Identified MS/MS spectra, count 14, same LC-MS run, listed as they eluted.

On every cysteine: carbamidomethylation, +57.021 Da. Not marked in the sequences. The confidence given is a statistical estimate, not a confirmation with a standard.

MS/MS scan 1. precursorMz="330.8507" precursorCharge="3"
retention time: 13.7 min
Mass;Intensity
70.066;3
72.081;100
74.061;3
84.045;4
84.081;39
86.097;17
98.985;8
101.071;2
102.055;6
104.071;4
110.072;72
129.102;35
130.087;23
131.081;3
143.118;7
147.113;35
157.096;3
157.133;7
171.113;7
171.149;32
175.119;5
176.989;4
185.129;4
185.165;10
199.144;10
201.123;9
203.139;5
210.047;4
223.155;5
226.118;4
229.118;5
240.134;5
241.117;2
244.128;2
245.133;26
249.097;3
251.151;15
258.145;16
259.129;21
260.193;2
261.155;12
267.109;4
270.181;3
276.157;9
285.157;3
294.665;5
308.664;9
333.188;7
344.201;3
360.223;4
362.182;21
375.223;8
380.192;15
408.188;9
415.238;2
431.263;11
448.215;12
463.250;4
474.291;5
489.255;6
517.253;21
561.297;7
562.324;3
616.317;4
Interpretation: HLEHVVEK [0.99]
Fragment annotation:
immonium V: 72.081
y1++: 74.061
immonium E-H2O: 84.045
immonium K-NH3: 84.081
immonium L/I: 86.097
immonium E: 102.055
immonium H: 110.072
y1-H2O: 129.102
y1-NH3: 130.087
y1: 147.113
internal-VV-CO: 171.149
internal-VV: 199.144
internal-VE-CO: 201.123
a2: 223.155
internal-VE: 229.118
internal-EH-H2O: 249.097
b2: 251.151
y2-H2O: 258.145
b4++: 259.129
internal-EH: 267.109
y2: 276.157
b5++: 308.664
b3-H2O: 362.182
y3: 375.223
b3: 380.192
y4: 474.291
a4: 489.255
b4: 517.253
b5: 616.317

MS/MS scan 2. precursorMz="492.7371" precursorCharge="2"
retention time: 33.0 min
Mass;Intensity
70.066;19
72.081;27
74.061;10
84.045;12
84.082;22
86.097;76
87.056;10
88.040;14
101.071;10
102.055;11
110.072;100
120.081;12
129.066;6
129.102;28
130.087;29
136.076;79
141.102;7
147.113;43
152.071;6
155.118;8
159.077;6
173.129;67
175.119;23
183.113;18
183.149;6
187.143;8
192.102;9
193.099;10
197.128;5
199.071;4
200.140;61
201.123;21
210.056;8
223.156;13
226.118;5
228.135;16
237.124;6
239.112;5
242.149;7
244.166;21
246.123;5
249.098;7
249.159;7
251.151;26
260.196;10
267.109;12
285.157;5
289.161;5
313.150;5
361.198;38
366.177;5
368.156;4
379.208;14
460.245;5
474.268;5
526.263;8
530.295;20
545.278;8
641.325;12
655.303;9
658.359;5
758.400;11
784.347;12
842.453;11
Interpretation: SLEETYSR [0.98]
Fragment annotation:
immonium T: 74.061
immonium E-H2O: 84.045
immonium L/I: 86.097
immonium E: 102.055
immonium Y: 136.076
a2: 173.129
y1: 175.119
b2-H2O: 183.113
b2: 201.123
y4: 526.263
y5: 655.303
y6: 784.347

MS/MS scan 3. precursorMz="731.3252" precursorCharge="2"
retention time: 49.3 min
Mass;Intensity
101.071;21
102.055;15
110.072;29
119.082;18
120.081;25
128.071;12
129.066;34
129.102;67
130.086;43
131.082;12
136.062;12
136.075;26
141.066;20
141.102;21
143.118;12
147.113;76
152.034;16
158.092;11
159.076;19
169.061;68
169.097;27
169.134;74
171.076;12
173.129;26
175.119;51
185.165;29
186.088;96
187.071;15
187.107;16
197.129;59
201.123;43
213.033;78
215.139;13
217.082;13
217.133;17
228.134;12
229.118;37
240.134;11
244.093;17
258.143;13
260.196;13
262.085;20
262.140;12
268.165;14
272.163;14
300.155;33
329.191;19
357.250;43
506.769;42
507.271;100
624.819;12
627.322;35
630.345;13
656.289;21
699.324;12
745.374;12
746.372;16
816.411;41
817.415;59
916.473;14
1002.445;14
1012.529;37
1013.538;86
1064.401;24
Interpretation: APFQDEM(+15.99)PSNPGR [0.90]
Fragment annotation:
immonium Q: 101.071
immonium E: 102.055
immonium F: 120.081
a2: 141.102
y1-NH3: 158.092
b2: 169.097
y1: 175.119
y3: 329.191
y6: 627.322
precursor-CH4SO++: 699.324

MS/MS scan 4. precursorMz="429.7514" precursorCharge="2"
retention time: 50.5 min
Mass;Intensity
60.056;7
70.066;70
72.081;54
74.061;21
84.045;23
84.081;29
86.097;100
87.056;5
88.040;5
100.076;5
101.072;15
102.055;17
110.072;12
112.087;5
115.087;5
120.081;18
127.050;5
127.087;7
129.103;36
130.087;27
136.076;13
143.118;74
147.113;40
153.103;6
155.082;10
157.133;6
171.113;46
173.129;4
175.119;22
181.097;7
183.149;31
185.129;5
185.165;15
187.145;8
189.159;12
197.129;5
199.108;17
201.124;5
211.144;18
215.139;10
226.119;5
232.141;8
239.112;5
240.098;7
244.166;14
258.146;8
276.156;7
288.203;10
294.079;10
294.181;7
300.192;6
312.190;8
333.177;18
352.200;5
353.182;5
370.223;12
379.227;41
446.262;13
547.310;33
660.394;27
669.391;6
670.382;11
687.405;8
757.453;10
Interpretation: TPLTLGEK [0.98]
Fragment annotation:
immonium P: 70.066
a1: 74.061
immonium E-H2O: 84.045
immonium K-NH3: 84.081
immonium L/I: 86.097
immonium E: 102.055
y1-H2O: 129.103
y1-NH3: 130.087
y1: 147.113
a2: 171.113
b2-H2O: 181.097
internal-PL-CO: 183.149
internal-LT-CO: 187.145
internal-LT-H2O: 197.129
b2: 199.108
internal-PL: 211.144
internal-LT: 215.139
y2-H2O: 258.146
y2: 276.156
b3-H2O: 294.181
b3: 312.190
y3: 333.177
y7-H2O++: 370.223
y7++: 379.227
y4: 446.262
y5: 547.310
y6: 660.394
y7: 757.453

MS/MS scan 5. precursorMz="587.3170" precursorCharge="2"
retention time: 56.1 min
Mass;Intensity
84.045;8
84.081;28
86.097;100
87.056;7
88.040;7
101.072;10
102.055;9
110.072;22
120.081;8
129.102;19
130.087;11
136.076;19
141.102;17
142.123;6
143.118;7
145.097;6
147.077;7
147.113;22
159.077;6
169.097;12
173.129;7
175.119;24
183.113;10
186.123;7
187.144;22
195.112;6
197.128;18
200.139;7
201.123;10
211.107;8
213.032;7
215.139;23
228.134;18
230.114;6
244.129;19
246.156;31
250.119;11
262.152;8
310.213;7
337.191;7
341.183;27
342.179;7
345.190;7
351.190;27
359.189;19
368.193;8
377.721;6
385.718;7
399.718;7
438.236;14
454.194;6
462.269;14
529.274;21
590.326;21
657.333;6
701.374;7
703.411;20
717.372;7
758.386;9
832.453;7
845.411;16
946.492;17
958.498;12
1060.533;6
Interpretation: LNNEIQSISR [0.99]
Fragment annotation:
immonium E-H2O: 84.045
immonium L/I: 86.097
immonium N: 87.056
immonium Q: 101.072
immonium E: 102.055
y1: 175.119
a2: 200.139
b2-NH3: 211.107
b2: 228.134
y2: 262.152
b3: 342.179
b4-NH3: 454.194
y4: 462.269
y5: 590.326
y6: 703.411
y7: 832.453
y8: 946.492
y9: 1060.533

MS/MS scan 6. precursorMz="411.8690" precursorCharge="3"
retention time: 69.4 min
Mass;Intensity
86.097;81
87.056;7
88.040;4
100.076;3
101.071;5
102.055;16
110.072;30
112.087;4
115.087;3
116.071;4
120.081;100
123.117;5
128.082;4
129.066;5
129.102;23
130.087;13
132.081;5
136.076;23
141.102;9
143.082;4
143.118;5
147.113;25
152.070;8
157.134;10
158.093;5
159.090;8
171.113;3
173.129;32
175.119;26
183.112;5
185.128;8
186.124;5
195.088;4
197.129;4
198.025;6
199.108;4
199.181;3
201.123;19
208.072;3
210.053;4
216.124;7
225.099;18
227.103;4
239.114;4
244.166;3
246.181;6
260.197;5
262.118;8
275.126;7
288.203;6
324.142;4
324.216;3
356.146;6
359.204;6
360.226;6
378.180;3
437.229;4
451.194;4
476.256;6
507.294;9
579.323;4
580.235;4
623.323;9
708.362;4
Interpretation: SHPEEFFNVK [0.99]
Fragment annotation:
immonium N: 87.056
immonium E: 102.055
immonium H: 110.072
immonium F: 120.081
y1-H2O: 129.102
y1-NH3: 130.087
y1: 147.113
b2: 225.099
y2: 246.181
internal-PEE: 356.146
y3: 360.226
b4: 451.194
y4: 507.294
b5: 580.235

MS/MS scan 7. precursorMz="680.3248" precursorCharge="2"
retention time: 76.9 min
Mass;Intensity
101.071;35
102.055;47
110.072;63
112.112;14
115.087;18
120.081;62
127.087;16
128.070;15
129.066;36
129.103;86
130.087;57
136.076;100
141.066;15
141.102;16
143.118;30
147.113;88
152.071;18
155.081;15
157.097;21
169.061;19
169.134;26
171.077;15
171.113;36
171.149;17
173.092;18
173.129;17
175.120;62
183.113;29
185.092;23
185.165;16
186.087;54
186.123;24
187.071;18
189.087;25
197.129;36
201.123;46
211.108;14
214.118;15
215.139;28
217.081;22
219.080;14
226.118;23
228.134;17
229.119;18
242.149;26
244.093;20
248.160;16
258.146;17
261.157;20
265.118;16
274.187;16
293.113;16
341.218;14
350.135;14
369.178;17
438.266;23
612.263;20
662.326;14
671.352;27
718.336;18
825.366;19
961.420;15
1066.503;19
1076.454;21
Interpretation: LGIDNEDEALDR [0.90]
Fragment annotation:
immonium E: 102.055
a2: 143.118
b2: 171.113
y1: 175.120
y6: 718.336
y8: 961.420
y9: 1076.454

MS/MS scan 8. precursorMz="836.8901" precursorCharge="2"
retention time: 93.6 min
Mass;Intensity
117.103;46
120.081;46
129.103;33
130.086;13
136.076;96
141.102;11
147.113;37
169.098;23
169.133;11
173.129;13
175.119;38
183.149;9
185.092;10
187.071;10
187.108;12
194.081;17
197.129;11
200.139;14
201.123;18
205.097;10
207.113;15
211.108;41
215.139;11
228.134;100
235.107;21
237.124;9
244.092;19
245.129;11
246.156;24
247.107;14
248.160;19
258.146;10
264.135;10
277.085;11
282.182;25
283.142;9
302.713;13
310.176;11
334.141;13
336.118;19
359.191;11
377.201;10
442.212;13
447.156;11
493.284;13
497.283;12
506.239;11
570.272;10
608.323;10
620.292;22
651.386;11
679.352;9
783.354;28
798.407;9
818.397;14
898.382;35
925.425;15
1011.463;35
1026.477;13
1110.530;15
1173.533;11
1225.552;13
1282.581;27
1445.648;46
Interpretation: VQYGDVLDYNEETK [0.99]
Fragment annotation:
y1-H2O: 129.103
y1-NH3: 130.086
immonium Y: 136.076
y1: 147.113
a2: 200.139
b2-NH3: 211.108
b2: 228.134
internal-NE: 244.092
y2: 248.160
internal-YGD: 336.118
y3-H2O: 359.191
y3: 377.201
y4: 506.239
y5: 620.292
y6: 783.354
y7: 898.382
y8: 1011.463
y9: 1110.530
y10: 1225.552
y11: 1282.581
y12: 1445.648

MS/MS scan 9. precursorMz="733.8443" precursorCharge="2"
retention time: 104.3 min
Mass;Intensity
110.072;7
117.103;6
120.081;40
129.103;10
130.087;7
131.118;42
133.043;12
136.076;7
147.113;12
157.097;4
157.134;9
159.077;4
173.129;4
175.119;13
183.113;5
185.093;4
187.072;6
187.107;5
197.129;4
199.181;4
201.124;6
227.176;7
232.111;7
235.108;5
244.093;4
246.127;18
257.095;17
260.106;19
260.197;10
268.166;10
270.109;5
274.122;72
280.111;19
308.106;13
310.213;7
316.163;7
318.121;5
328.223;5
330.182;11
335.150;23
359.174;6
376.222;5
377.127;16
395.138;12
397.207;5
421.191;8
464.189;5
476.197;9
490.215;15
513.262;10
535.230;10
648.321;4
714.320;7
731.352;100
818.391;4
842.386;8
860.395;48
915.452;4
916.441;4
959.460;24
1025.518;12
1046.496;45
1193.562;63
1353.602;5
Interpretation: ICFSVEPVAECR [0.99]
Fragment annotation:
immonium F: 120.081
immonium C(cam): 133.043
y1: 175.119
internal-SV: 187.107
internal-PV: 197.129
internal-FS: 235.108
a2: 246.127
internal-PVA: 268.166
b2: 274.122
internal-CF-CO: 280.111
internal-CF: 308.106
y2-NH3: 318.121
y2: 335.150
internal-CFS-H2O: 377.127
internal-CFS: 395.138
internal-EPVA: 397.207
b3: 421.191
y3: 464.189
b4-H2O: 490.215
y4: 535.230
y6-NH3: 714.320
y6: 731.352
y7-H2O: 842.386
y7: 860.395
y8: 959.460
y9: 1046.496
y10: 1193.562
y11: 1353.602

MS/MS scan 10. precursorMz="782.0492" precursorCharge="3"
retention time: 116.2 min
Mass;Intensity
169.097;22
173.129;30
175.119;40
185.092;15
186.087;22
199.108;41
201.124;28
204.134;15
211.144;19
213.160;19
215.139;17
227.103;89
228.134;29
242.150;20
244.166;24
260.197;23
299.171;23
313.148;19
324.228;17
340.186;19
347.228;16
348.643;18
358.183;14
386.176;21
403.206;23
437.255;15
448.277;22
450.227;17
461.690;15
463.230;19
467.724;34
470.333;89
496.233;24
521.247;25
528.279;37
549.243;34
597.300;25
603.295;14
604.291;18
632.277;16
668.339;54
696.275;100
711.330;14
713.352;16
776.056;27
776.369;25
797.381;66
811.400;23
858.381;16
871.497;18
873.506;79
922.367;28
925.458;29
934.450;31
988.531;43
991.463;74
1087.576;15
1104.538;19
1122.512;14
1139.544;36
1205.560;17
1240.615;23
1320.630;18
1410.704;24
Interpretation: ERLEPWNVDTIGHEAFSTSR [0.99]
Fragment annotation:
y1: 175.119
internal-LEP: 340.186
y4: 450.227
b7++: 463.230
y8++: 467.724
y9++: 496.233
b4: 528.279
y5: 597.300
y11++: 603.295
y6: 668.339
precursor-H2O+++: 776.056
precursor-NH3+++: 776.369
y7: 797.381
b6: 811.400
b7: 925.458
y8: 934.450
y9: 991.463
y10: 1104.538
b9-NH3: 1122.512
b9: 1139.544
b10: 1240.615
y12: 1320.630
b12: 1410.704

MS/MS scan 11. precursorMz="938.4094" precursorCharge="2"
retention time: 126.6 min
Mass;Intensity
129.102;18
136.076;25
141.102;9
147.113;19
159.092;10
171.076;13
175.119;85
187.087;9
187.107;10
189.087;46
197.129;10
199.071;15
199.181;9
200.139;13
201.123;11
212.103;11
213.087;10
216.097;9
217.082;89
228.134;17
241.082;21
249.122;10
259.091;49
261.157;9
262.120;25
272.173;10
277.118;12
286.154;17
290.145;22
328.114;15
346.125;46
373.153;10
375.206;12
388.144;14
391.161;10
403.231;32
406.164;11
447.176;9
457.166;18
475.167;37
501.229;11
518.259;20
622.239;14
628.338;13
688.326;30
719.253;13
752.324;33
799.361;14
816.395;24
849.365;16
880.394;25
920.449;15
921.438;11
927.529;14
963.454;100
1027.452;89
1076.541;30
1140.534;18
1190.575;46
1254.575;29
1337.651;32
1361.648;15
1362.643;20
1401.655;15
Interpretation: SEEEFNIFQSM(+15.99)DIDR [0.99]
Fragment annotation:
y1: 175.119
a2: 189.087
b2-H2O: 199.071
internal-NI-CO: 200.139
internal-QS: 216.097
b2: 217.082
internal-NI: 228.134
internal-EE-H2O: 241.082
internal-EF-CO: 249.122
internal-EE: 259.091
internal-FN: 262.120
internal-EF: 277.118
y2: 290.145
b3-H2O: 328.114
b3: 346.125
internal-EFN-H2O: 373.153
internal-FNI: 375.206
internal-EFN: 391.161
y3: 403.231
internal-EEF: 406.164
a4: 447.176
b4: 475.167
y4-NH3: 501.229
y4: 518.259
b5: 622.239
y6-CH4SO: 688.326
b6-NH3: 719.253
y6: 752.324
b7: 849.365
y7: 880.394
y8-CH4SO: 963.454
y8: 1027.452
y9-CH4SO: 1076.541
y9: 1140.534
y10-CH4SO: 1190.575
y10: 1254.575
y11-CH4SO: 1337.651
y11: 1401.655

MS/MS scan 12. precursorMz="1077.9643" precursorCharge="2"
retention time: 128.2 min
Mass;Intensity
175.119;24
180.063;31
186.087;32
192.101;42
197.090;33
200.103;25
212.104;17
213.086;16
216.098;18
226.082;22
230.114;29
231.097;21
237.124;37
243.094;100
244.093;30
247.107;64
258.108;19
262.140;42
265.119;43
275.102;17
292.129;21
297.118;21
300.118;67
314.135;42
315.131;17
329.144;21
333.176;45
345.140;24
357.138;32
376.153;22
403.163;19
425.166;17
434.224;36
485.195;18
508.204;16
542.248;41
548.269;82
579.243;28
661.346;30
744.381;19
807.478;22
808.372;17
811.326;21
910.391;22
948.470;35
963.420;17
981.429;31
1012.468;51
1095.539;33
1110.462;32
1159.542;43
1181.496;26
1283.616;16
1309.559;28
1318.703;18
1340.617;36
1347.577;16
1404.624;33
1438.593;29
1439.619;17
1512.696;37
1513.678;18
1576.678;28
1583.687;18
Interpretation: YTENAGDGGMFGFM(+15.99)INTADK [0.99]
Fragment annotation:
a2: 237.124
internal-AGD: 244.093
b2-H2O: 247.107
y2: 262.140
b2: 265.119
internal-ENA-H2O: 297.118
internal-ENA: 315.131
y3: 333.176
internal-TEN: 345.140
b3-H2O: 376.153
y4: 434.224
b4: 508.204
y5: 548.269
b5: 579.243
y6: 661.346
y9: 1012.468
y10-CH4SO: 1095.539
y10: 1159.542
y12-CH4SO: 1283.616
y13: 1404.624
y15: 1576.678

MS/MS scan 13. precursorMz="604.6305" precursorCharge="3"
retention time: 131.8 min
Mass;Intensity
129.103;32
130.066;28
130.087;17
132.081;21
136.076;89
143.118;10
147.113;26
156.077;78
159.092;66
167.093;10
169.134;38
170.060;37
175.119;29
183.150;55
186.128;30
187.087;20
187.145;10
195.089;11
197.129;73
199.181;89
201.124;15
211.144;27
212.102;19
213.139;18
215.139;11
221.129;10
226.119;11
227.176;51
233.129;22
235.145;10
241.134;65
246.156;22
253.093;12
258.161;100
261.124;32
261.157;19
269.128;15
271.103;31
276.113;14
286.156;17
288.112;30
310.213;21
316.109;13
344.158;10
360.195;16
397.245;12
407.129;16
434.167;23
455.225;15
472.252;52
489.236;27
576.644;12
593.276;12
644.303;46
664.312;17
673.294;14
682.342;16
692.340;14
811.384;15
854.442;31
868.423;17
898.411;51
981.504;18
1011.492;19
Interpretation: WVFTTEGHPLPIYDH [0.90]
Fragment annotation:
immonium Y: 136.076
y1: 156.077
immonium W: 159.092
y2-H2O: 253.093
a2: 258.161
y2: 271.103
b2: 286.156
y3: 434.167
internal-PIYD: 489.236
y5: 644.303
y7: 854.442

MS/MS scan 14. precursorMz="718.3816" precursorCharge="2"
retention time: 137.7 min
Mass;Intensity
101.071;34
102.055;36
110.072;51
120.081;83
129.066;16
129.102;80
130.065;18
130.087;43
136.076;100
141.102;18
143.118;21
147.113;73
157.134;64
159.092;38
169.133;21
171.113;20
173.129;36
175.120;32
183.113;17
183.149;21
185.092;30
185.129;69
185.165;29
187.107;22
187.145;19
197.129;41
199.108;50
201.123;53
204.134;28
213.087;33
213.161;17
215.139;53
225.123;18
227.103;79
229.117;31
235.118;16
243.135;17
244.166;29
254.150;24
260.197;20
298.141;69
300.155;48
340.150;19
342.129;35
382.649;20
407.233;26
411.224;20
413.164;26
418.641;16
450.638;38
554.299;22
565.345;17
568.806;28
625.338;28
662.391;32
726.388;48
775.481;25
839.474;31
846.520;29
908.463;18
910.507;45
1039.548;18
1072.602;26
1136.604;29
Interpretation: LADPEALTAFM(+15.99)LK [0.99]
Fragment annotation:
immonium E: 102.055
immonium F: 120.081
y1-H2O: 129.102
y1-NH3: 130.087
y1: 147.113
a2: 157.134
b2: 185.129
y2: 260.197
internal-PEA: 298.141
b3: 300.155
internal-DPE: 342.129
y3: 407.233
internal-PEAL: 411.224
internal-ADPE: 413.164
y4: 554.299
y10++: 568.806
y5: 625.338
y6-CH4SO: 662.391
y6: 726.388
y7: 839.474
y8: 910.507
y9: 1039.548
y10-CH4SO: 1072.602
y10: 1136.604

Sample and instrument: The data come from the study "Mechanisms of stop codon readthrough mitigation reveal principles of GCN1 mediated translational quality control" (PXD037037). Species listed for the study: Caenorhabditis elegans and Homo sapiens. Proteins were subjected to digestion with trypsin. Which instrument and fragmentation? Q Exactive HF and HCD.